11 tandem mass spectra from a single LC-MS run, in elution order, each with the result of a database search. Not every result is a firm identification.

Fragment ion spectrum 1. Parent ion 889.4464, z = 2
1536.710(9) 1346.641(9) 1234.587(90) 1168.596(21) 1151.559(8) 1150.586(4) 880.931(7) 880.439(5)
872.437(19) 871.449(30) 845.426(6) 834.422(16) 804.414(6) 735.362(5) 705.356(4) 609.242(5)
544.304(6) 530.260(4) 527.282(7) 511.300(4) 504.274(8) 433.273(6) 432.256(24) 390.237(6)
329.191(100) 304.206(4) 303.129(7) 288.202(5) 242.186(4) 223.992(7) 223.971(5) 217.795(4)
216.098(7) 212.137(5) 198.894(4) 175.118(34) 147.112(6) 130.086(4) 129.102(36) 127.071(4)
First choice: KLSSQPSTDVSTDKER (confidence 0.90)
Molecular formula: C72H124N22O30
Matched intensity: 43%
Neutral mass: 1776.878 Da
Peak annotations: y1 = 175.118, y3 = 432.256, y6 = 735.362, y7 = 834.422, y11 = 1234.587, y14 = 1536.710, b2 = 242.186, b5 = 544.304, b13 = 1346.641, y4-17 = 530.260, b5-17 = 527.282, p-18^2 = 880.439, p-17^2 = 880.931, int SQ = 216.098, int SSQ = 303.129

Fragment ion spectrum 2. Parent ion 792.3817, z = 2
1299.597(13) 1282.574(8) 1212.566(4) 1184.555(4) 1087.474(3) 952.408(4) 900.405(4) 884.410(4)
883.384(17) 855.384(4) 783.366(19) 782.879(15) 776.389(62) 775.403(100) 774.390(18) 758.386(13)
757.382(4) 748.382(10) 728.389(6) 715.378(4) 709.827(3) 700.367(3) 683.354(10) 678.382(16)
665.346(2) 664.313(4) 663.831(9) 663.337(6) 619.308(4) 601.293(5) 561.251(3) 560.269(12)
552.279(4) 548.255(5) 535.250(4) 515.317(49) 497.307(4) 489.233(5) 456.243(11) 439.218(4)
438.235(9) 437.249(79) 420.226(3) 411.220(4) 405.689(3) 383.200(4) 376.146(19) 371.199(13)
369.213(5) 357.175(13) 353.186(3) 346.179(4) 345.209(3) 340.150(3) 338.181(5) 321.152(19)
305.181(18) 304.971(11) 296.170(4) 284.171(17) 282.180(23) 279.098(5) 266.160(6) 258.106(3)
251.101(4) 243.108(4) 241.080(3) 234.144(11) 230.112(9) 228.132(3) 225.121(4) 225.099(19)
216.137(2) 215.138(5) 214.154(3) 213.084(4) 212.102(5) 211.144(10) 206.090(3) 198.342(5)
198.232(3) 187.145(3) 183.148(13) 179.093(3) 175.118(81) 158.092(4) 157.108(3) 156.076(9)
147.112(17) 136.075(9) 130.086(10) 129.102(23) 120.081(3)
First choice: no reliable match
Neutral mass: 1582.749 Da

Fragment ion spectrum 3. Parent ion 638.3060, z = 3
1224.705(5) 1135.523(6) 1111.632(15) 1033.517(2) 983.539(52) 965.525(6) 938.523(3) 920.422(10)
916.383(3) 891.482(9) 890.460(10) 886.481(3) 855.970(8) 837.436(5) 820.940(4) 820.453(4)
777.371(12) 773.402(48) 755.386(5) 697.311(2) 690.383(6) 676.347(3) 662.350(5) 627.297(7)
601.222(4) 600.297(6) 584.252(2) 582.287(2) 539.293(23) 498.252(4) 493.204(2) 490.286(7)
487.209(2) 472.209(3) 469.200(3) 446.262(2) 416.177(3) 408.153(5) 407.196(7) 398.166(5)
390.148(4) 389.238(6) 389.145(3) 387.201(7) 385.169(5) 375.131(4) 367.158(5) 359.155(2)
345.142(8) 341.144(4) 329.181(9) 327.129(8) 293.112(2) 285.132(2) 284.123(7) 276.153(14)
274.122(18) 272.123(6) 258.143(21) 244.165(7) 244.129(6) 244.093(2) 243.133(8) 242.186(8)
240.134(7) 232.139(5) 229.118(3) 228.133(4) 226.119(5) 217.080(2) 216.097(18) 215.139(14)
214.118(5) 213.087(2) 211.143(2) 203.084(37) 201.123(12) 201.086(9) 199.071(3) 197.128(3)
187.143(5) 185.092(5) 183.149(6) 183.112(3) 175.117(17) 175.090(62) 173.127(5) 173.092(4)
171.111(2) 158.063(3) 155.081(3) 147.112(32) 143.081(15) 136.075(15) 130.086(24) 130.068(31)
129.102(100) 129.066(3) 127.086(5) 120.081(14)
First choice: KMQDFKGDDGTGLLMEK (confidence 0.90)
Molecular formula: C81H133N21O28S2
Matched intensity: 27%
Neutral mass: 1911.896 Da
Peak annotations: y1 = 147.112, y2 = 276.153, y3 = 407.196, y6 = 690.383, y11 = 1135.523, b13^2 = 697.311, y1-18 = 129.102, y1-17 = 130.086, y2-18 = 258.143, y2-17^2 = 130.068, imm. F = 120.081

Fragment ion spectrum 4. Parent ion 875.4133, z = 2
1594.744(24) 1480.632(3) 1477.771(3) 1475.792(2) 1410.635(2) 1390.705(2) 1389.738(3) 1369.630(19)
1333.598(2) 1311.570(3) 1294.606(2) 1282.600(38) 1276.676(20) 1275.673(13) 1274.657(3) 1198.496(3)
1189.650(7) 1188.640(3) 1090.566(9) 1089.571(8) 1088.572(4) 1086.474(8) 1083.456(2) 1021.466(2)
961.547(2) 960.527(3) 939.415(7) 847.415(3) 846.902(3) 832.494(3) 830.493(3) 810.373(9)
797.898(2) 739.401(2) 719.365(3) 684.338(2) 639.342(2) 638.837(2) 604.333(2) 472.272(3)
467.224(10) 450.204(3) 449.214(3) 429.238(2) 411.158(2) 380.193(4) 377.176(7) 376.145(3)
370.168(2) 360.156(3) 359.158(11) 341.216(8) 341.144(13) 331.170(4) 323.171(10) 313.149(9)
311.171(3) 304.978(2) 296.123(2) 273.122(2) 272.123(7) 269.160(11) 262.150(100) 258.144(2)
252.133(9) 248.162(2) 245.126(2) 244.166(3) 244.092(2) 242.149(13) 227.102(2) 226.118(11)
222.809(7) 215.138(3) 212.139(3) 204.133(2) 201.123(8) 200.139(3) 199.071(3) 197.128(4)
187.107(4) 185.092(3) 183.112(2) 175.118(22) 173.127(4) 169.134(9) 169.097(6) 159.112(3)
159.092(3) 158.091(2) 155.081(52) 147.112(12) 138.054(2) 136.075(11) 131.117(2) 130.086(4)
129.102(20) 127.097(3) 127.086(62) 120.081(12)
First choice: unassigned
Neutral mass: 1748.812 Da

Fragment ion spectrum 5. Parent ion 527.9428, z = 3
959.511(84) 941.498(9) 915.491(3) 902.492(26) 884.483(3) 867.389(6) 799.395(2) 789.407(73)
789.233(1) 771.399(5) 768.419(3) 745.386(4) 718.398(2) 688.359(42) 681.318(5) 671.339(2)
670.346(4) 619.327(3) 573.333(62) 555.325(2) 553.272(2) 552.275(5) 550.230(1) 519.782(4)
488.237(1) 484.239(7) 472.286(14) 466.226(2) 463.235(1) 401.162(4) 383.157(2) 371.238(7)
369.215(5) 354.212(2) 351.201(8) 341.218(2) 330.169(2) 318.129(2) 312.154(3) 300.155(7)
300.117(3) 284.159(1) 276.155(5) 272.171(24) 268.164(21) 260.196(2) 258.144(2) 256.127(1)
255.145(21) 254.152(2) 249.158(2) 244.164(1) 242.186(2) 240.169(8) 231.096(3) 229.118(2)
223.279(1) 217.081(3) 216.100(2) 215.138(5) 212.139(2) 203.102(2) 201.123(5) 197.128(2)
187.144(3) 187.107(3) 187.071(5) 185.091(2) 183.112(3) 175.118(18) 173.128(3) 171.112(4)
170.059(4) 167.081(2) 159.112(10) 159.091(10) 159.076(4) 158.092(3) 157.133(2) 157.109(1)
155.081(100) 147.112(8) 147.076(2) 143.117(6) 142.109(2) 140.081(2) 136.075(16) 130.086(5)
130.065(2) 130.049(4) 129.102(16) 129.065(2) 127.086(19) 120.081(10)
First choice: unknown
Neutral mass: 1580.807 Da

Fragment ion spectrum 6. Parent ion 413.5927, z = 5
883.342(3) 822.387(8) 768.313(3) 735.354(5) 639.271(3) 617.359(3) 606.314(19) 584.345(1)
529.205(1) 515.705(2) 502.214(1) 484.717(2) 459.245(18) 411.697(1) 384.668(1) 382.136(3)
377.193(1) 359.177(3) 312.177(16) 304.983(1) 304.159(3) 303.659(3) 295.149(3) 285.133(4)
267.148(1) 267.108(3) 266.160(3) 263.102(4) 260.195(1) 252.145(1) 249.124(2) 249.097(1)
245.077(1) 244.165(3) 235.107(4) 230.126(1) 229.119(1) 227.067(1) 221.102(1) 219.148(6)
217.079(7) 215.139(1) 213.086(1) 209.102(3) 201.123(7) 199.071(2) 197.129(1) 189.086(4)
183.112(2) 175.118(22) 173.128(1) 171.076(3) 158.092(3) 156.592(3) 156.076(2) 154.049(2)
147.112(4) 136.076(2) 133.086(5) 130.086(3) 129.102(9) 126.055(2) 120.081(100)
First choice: VFDEHKEEDLSEFFHR (confidence 0.90)
Molecular formula: C93H130N24O30
Matched intensity: 79%
Neutral mass: 2062.927 Da
Peak annotations: y1 = 175.118, y2 = 312.177, y2^2 = 156.592, y3 = 459.245, y3^2 = 230.126, y4 = 606.314, y4^2 = 303.659, y5 = 735.354, y6 = 822.387, y6^2 = 411.697, y1-17 = 158.092, y2-17 = 295.149, y5-18^2 = 359.177, a2 = 219.148, int LS-28 = 173.128, int LS-18 = 183.112, int SE-28 = 189.086, int SE-18 = 199.071, int LS = 201.123, int SE = 217.079, int DE-18 = 227.067, int DL = 229.119, int FD-28 = 235.107, int DE = 245.077, int EH-18 = 249.097, int FD = 263.102, int HK = 266.160, int EH = 267.108, int FH = 285.133, int DEH = 382.136, int KEED = 502.214, int FDEH = 529.205, imm. F = 120.081

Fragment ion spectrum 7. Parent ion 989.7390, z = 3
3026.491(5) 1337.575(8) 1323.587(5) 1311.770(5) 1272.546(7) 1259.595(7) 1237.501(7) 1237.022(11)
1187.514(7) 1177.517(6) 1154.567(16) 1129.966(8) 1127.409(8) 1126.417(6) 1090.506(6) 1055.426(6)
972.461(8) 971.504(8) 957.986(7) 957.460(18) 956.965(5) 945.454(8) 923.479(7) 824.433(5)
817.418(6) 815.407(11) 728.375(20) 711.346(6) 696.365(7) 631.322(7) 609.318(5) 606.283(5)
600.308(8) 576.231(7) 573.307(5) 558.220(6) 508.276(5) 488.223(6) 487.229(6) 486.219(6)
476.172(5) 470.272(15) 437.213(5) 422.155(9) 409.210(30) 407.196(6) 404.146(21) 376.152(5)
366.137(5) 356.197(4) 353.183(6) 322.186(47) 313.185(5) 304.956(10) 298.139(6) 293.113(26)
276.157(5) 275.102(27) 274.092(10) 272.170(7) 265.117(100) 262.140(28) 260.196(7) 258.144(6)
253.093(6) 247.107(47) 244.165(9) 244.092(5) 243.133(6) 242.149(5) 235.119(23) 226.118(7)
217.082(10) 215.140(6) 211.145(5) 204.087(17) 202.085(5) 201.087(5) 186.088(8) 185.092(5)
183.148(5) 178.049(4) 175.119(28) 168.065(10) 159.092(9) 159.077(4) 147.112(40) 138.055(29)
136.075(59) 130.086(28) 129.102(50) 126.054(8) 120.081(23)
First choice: no reliable match
Neutral mass: 2966.195 Da

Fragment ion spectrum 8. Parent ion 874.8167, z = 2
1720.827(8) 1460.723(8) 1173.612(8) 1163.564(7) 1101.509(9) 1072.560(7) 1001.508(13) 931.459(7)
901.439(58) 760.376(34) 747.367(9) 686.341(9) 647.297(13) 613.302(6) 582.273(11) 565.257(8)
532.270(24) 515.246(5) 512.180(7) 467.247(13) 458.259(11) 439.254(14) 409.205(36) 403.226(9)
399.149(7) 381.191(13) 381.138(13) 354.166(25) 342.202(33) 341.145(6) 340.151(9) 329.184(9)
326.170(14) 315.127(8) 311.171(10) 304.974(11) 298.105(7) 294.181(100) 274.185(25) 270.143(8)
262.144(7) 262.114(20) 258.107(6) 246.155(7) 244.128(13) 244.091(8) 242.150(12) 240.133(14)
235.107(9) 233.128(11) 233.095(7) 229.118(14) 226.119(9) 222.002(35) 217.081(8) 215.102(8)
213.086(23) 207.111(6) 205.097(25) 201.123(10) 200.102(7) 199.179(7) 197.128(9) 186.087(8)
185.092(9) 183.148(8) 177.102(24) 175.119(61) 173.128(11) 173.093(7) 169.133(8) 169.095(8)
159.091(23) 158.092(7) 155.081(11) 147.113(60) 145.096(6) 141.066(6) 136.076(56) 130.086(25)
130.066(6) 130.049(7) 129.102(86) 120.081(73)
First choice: unidentified
Neutral mass: 1747.619 Da

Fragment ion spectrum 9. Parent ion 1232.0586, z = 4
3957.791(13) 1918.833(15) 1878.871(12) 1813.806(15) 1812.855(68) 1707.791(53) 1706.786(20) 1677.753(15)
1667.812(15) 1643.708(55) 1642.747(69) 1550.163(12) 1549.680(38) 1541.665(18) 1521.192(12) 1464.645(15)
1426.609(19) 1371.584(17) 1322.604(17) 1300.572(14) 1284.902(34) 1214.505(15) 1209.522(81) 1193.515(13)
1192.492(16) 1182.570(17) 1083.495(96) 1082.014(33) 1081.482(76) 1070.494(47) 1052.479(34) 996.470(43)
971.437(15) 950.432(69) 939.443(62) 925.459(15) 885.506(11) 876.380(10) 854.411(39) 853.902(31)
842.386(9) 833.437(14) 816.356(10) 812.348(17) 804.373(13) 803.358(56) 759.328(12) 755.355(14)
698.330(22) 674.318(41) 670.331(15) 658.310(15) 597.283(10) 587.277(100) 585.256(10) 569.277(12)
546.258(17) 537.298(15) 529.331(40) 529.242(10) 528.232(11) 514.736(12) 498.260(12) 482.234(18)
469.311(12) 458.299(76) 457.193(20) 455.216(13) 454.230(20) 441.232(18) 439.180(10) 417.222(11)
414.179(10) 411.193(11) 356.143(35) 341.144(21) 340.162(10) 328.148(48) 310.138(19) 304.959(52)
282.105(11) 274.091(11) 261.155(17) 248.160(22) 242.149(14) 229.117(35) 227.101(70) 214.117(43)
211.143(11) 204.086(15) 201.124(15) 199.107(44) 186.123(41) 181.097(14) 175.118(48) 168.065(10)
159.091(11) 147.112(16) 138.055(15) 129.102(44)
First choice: unassigned
Neutral mass: 4924.205 Da

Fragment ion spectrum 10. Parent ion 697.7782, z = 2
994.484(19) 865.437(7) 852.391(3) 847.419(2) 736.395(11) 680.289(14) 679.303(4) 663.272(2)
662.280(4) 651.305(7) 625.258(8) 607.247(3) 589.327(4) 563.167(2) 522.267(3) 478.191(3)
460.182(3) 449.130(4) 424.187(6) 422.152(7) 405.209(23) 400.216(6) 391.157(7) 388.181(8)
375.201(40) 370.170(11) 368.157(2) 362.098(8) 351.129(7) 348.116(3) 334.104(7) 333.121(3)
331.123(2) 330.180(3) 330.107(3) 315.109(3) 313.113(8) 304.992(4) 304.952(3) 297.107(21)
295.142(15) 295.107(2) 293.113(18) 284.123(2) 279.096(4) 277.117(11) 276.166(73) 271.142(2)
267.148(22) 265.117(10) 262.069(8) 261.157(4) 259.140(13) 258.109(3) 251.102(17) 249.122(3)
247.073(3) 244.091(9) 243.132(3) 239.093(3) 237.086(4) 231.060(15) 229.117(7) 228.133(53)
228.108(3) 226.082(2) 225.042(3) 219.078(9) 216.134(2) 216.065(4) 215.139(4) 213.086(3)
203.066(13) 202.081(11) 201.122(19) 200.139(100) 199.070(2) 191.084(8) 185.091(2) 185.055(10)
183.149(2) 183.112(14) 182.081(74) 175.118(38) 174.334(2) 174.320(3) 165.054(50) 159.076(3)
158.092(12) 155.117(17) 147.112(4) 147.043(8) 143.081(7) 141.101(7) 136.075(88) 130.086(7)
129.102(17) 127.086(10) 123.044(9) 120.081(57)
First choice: NIFFENSMDDY (confidence 0.85) / something else (confidence 0.15)
Molecular formula: C62H83N13O22S
Matched intensity: 41%
Neutral mass: 1393.542 Da
Peak annotations: y1 = 182.081, y2 = 297.107, b2 = 228.133, b3 = 375.201, b4 = 522.267, b5 = 651.305, b7 = 852.391, y2-18 = 279.096, a2 = 200.139, int ENS-18 = 313.113, int NSM-18 = 315.109, int ENS = 331.123, int NSM = 333.121, int SMD = 334.104, int MDD = 362.098, int FEN = 391.157, int FFE = 424.187, int SMDD = 449.130, int FENS = 478.191, imm. F = 120.081, imm. Y = 136.075

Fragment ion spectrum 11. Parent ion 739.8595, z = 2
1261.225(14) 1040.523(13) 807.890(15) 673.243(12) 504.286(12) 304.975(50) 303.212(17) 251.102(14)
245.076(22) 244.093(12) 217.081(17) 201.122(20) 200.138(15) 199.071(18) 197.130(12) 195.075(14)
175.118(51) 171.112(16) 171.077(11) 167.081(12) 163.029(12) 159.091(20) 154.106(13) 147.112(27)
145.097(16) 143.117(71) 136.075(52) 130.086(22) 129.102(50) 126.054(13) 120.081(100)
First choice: unknown
Neutral mass: 1477.704 Da

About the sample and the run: Species of origin: Mus musculus. Enzyme used for proteolysis: trypsin. MS instrument: Q Exactive HF | fragmentation: HCD.